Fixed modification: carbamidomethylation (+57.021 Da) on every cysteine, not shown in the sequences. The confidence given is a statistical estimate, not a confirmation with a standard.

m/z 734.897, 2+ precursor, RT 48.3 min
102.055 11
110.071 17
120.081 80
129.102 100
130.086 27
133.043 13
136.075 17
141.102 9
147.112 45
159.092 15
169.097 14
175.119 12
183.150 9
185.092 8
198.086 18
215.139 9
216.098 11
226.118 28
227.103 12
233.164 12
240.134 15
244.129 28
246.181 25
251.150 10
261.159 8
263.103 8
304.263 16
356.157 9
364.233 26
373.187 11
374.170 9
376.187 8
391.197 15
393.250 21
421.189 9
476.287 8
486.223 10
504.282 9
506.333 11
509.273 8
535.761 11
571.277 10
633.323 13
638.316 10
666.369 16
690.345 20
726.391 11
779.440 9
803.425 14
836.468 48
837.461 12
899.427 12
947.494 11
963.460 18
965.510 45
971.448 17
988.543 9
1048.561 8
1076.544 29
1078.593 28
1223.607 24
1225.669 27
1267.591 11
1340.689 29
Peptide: KDFLEGLCLFVK
Assignment confidence: secure
Chemical formula: C69H109N15O18S | Calculated mass: 1467.7796 Da | Share of listed intensity explained: 71% | Backbone bonds with an ion: 11 of 11 | Taxon: Toxoplasma gondii
Identified fragments:
147.112 y1
246.181 y2
393.250 y3
506.333 y4
666.369 y5
779.440 y6
836.468 y7
965.510 y8
1078.593 y9
1225.669 y10
1340.689 y11
244.129 b2
391.197 b3
504.282 b4
633.323 b5
690.345 b6
803.425 b7
963.460 b8
1076.544 b9
1223.607 b10
129.102 y1-H2O
130.086 y1-NH3
947.494 y8-H2O
226.118 b2-H2O
227.103 b2-NH3
373.187 b3-H2O
374.170 b3-NH3
476.287 a4
233.164 FL-CO internal
261.159 FL internal
263.103 DF internal
376.187 DFL internal
421.189 CLF internal
102.055 imm E
120.081 imm F
133.043 imm C(cam)

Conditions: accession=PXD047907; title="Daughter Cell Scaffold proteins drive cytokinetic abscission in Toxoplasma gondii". organism=Toxoplasma gondii GT1. Tachyzoite lysates immunoprecipitated with anti-HA (Protein A beads); inputs urea/trypsin digested, IPs digested with iST kit (Trypsin/LysC); nanoLC C18 90 min gradient on Q Exactive HF, DDA top20 HCD. Experimental condition: material: tachyzoites. Protease used: trypsin.